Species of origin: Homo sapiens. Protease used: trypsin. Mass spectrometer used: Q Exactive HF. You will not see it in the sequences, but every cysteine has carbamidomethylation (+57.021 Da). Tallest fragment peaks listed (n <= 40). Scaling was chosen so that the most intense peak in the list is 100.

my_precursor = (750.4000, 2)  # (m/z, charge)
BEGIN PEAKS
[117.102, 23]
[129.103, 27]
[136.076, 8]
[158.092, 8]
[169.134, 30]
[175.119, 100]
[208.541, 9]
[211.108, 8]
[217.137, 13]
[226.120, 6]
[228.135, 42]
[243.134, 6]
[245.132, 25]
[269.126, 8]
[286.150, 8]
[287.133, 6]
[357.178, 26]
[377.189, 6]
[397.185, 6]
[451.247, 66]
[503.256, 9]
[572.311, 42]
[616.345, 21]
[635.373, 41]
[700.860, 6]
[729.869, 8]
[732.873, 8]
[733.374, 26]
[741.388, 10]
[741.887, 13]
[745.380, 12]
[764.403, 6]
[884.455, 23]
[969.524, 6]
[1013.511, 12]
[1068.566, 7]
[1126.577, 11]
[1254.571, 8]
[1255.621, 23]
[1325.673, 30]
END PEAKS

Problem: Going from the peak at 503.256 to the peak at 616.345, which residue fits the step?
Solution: Taking the difference yields 113.089, in agreement with leucine or isoleucine (L/I), residue mass 113.084.

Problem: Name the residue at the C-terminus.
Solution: R, arginine.

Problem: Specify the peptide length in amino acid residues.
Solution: It has 12 residues.

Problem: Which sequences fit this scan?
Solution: VQELERELAQER
Conf.: high

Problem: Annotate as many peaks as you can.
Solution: {"158.092": "y1-NH3", "175.119": "y1", "211.108": "b2-NH3", "228.135": "b2", "243.134": "internal EL", "286.150": "y2-H2O", "287.133": "y2-NH3", "357.178": "b3", "451.247": "y7++", "503.256": "y4", "572.311": "y9++", "616.345": "y5", "700.860": "y11++", "741.388": "parent-H2O++", "741.887": "parent-NH3++", "745.380": "y6", "884.455": "b7", "1013.511": "y8-NH3", "1068.566": "b9", "1126.577": "y9-NH3", "1255.621": "y10-NH3", "1325.673": "b11"}

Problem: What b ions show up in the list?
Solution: b2, b3, b7, b9 and b11.

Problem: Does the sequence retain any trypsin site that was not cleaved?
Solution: It contains 1, located after R6.